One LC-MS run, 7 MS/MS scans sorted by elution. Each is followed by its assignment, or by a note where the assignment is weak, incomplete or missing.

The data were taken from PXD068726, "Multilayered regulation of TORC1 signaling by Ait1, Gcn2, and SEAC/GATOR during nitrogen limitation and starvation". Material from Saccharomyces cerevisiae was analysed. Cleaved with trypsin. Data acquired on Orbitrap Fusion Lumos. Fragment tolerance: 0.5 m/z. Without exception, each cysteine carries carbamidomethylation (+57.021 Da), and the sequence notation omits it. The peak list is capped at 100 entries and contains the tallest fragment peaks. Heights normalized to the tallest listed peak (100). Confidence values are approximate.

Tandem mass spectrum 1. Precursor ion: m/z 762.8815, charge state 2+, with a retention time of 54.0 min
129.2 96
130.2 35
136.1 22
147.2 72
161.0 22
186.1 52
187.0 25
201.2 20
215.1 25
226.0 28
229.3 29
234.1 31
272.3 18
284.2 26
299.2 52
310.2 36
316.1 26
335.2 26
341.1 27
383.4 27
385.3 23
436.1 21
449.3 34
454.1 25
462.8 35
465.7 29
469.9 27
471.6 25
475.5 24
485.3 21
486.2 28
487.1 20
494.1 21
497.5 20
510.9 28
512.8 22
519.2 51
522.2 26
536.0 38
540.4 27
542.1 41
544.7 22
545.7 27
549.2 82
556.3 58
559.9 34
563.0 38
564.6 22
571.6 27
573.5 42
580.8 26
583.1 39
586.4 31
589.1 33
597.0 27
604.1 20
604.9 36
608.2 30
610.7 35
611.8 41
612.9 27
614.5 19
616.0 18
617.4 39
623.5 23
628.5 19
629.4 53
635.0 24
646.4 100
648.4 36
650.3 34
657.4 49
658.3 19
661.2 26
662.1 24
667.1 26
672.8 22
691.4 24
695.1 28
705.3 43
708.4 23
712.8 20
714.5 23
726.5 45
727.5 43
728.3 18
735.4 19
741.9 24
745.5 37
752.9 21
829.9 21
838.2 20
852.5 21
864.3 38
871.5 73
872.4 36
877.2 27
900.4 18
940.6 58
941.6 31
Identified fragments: 129.2 y1-H2O, 147.2 y1, 234.1 y2, 284.2 b3-H2O, 341.1 b4-H2O, 475.5 y5, 556.3 b6-H3PO4, 646.4 y7, 871.5 y9, 872.4 y9+i, 940.6 y10-H3PO4, 941.6 y10-H3PO4+i
Ranking:
- STIGKS[+79.9663]PQGNGALSK (near certain)
Mass error: +9.1 ppm; Protein: Probable serine/threonine-protein kinase RTK1 (RTK1, Q12100)

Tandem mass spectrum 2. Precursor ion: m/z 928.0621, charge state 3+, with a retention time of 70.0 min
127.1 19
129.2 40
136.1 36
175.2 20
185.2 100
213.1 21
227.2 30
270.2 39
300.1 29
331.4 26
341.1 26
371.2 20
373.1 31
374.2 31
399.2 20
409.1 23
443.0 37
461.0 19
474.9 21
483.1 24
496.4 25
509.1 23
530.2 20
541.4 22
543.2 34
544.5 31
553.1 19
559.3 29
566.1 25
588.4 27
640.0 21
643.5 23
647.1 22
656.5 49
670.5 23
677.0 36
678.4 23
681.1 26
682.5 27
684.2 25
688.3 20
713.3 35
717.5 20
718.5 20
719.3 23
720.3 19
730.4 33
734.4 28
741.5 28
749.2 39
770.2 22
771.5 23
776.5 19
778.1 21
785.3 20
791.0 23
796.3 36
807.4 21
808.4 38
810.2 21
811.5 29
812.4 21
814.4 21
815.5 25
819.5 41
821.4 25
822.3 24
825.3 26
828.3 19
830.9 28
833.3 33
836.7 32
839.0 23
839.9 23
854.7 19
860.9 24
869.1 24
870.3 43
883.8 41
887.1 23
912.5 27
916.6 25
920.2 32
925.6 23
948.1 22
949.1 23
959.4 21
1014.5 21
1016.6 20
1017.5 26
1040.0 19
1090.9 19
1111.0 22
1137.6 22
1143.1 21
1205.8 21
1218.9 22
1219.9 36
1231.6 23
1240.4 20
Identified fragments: 129.2 b2^2, 175.2 y1, 371.2 b3, 373.1 y3, 543.2 y5-H3PO4, 656.5 y6-H3PO4, 677.0 b18^3, 713.3 y7-H3PO4, 791.0 y13^2, 811.5 y7, 814.4 y8-H3PO4, 870.3 b23^3, 883.8 y15^2, 887.1 b16-H3PO4^2, 912.5 y8, 1016.6 b9
Ranking:
- KKNESNDAEVSENEDT[+79.9663]TGLTS[+79.9663]PTR (toss-up)
- KKNESNDAEVS[+79.9663]ENEDTTGLTS[+79.9663]PTR (long shot)
- KKNESNDAEVSENEDT[+79.9663]TGLT[+79.9663]SPTR (long shot)
The doubt is over which residue is modified.
Protein: Ubiquitin carboxyl-terminal hydrolase 2 (UBP2, Q01476)

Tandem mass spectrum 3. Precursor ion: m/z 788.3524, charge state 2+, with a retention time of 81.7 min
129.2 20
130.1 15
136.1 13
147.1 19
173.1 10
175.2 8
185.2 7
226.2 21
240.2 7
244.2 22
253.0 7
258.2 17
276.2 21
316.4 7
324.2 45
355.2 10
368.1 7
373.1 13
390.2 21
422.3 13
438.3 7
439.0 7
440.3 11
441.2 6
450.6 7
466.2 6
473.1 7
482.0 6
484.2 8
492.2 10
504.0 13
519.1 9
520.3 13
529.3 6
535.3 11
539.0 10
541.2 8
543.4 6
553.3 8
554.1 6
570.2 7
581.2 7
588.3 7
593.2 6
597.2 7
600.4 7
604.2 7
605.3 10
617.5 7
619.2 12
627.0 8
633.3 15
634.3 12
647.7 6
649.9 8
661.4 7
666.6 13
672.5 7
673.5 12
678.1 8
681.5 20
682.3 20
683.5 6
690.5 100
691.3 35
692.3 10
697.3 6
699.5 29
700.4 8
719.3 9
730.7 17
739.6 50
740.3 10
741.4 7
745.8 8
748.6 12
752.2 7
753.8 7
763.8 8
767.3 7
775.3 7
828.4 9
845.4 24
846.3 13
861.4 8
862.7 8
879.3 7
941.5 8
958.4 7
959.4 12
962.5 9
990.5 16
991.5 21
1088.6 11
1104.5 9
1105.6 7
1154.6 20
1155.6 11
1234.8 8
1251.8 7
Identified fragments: 129.2 a1 or y1-H2O, 147.1 y1, 226.2 b2-H3PO4, 258.2 y2-H2O, 276.2 y2, 324.2 b2, 373.1 y3-NH3, 390.2 y3, 422.3 b4-H3PO4, 492.2 a4, 519.1 y4, 520.3 b4, 535.3 b5-H3PO4, 605.3 a5, 627.0 y11^2, 633.3 b5, 661.4 y12-H3PO4^2, 666.6 b12-H3PO4^2, 672.5 b6-H2O, 673.5 b6-NH3, 690.5 b6, 719.3 y6, 739.6 prec-H3PO4^2, 845.4 y8-H3PO4, 958.4 y9-H3PO4, 959.4 b9-H3PO4, 1088.6 b10-H3PO4, 1154.6 y11-H3PO4
Ranking:
- RS[+79.9663]PVIGS[+79.9663]SLENEK (likely)
- RS[+79.9663]PVIGSS[+79.9663]LENEK (long shot)
The doubt is over which residue is modified.
Protein: Purine-cytosine permease FCY2 (FCY2, P17064)

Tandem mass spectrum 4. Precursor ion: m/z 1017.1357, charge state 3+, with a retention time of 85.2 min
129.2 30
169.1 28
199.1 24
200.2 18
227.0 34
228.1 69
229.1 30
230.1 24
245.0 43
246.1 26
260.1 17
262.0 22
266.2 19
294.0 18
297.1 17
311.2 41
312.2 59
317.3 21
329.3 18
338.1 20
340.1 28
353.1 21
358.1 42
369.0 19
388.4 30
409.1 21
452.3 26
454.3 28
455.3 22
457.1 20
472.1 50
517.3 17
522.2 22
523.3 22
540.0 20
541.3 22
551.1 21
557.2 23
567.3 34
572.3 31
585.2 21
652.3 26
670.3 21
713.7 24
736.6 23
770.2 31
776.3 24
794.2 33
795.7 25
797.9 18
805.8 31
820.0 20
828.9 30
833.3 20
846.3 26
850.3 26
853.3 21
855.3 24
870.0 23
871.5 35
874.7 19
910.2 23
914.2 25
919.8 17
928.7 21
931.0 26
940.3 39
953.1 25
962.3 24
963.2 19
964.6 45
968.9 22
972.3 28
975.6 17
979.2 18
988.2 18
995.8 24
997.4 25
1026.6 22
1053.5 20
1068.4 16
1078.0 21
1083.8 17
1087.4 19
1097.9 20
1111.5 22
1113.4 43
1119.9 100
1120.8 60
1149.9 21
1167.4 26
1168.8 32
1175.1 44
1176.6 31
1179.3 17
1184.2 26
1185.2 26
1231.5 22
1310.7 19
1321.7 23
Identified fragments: 227.0 b2-H2O, 228.1 y2-H2O, 245.0 b2, 317.3 y3, 340.1 b3-H2O, 358.1 b3, 388.4 y4, 472.1 b4, 567.3 b5-H2O, 585.2 b5, 736.6 y13-H3PO4^2, 805.8 b14^2, 846.3 y8, 910.2 b8, 964.6 y17-H3PO4^2 or y16^2, 1053.5 b18-H3PO4^2, 1119.9 y19^2, 1168.8 y20^2, 1175.1 b20-H3PO4^2, 1184.2 y21-H3PO4^2
Ranking:
- EDINIEPVNPDEDEREKT[+79.9663]QDNTAAVK (likely)
- EDINIEPVNPDEDEREKTQDNT[+79.9663]AAVK (long shot)
The doubt is over which residue is modified.
Protein: Pre-rRNA-processing protein FHL1 (FHL1, P39521)

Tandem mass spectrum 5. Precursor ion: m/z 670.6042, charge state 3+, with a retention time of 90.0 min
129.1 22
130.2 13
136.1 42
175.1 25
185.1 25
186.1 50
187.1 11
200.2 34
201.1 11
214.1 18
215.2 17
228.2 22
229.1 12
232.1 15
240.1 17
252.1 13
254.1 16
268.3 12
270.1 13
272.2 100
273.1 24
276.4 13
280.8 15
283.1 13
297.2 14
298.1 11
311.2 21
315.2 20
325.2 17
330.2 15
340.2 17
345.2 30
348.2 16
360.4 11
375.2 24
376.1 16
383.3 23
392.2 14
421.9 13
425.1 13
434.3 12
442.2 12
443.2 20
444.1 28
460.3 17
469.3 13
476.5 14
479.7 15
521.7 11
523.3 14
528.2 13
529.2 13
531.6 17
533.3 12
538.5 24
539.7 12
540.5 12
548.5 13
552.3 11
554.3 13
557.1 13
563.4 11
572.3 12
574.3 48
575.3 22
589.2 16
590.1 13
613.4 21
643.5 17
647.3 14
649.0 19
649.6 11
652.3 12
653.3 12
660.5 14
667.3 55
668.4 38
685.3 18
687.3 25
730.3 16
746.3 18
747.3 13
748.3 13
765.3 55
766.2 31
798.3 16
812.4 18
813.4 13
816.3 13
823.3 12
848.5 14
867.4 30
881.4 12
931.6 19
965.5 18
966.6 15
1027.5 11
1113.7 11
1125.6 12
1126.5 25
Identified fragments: 136.1 immonium Y, 175.1 y1, 214.1 y2-H2O, 232.1 y2, 270.1 b4^2, 345.2 y3, 460.3 y4, 540.5 b8^2, 574.3 y5, 575.3 y5+i, 613.4 b10-H3PO4^2, 687.3 y6, 816.3 y7, 931.6 y8
Ranking:
- S[+79.9663]KNEM[+15.9949]YDDDELNDLGR (very likely)
- SKNEM[+15.9949]Y[+79.9663]DDDELNDLGR (long shot)
The doubt is over which residue is modified.
Mass error: +9.3 ppm; Protein: Na(+)/H(+) antiporter (NHA1, Q99271)

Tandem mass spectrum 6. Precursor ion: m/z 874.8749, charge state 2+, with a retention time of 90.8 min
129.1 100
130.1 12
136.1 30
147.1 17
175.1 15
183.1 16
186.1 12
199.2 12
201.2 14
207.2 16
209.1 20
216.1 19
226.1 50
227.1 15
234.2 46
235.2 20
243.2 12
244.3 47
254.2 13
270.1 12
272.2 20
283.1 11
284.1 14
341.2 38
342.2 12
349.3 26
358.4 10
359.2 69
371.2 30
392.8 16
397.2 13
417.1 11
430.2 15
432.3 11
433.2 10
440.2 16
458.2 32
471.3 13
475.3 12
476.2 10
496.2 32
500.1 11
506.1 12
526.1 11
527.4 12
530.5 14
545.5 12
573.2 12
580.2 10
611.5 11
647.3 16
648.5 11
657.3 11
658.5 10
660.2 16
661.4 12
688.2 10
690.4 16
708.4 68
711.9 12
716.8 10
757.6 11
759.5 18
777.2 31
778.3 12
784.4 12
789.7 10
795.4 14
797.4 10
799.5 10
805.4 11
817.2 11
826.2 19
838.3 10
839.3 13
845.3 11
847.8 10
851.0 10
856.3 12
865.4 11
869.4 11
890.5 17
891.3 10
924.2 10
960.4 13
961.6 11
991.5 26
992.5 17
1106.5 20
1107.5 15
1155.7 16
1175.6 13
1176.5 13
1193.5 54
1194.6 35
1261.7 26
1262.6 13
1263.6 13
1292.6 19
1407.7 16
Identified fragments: 129.1 y1-H2O, 147.1 y1, 216.1 a2 or y2-H2O, 226.1 b2-H2O, 234.2 y2, 244.3 b2, 341.2 b3-H2O, 349.3 y3, 359.2 b3, 430.2 a4, 440.2 b4-H2O, 458.2 b4, 496.2 y4, 545.5 y9^2 or b5, 660.2 b6, 708.4 y6, 795.4 y7, 826.2 prec-H3PO4^2, 991.5 y9-H3PO4, 992.5 y9-H3PO4+i, 1106.5 y10-H3PO4, 1107.5 y10-H3PO4+i, 1193.5 y11-H3PO4, 1194.6 y11-H3PO4+i, 1292.6 y12-H3PO4, 1407.7 y13-H3PO4
Ranking:
- DKDVSDT[+79.9663]LSPDFDSK (toss-up)
- DKDVSDTLS[+79.9663]PDFDSK (toss-up)
The doubt is over which residue is modified.
Protein: BEM1-interacting protein 2 (BOI2, P39969)

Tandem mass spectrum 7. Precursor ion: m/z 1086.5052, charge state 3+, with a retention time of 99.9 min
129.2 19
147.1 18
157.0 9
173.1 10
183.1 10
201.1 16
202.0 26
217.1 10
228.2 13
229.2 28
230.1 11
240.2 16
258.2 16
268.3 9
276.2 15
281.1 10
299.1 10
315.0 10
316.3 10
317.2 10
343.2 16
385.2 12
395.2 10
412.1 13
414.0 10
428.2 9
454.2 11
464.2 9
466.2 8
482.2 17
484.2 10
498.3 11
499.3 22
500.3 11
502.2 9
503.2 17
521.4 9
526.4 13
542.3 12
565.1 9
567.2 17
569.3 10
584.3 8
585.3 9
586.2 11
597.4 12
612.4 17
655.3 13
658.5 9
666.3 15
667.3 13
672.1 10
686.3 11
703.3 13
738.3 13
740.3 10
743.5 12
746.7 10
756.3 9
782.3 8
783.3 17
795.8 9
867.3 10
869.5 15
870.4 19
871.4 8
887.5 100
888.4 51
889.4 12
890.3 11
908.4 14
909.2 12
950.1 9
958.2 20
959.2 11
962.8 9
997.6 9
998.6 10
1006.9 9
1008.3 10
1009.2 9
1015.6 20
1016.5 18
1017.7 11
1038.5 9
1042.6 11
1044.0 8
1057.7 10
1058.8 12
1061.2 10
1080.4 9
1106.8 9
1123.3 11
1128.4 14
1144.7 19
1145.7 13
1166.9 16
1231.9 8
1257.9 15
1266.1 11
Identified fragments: 147.1 y1, 201.1 a2, 229.2 b2, 258.2 y2-H2O, 276.2 y2, 343.2 b3, 503.2 y4, 703.3 y6, 869.5 y8-H2O, 887.5 y8, 888.4 y8+i, 908.4 y16^2, 958.2 y17^2, 997.6 y9-H2O, 998.6 y9-NH3 or y18-H2O^2, 1015.6 y9, 1144.7 y10, 1145.7 y10+i
Ranking:
- LDNSNSS[+79.9663]ESETVVNSENNLEKPSSLNIEK (long shot)
- LDNS[+79.9663]NSSESETVVNSENNLEKPSSLNIEK (long shot)
- LDNSNS[+79.9663]SESETVVNSENNLEKPSSLNIEK (long shot)
- LDNSNSSES[+79.9663]ETVVNSENNLEKPSSLNIEK (long shot)
The doubt is over which residue is modified.
Protein: Eisosome protein SEG1 (SEG1, Q04279)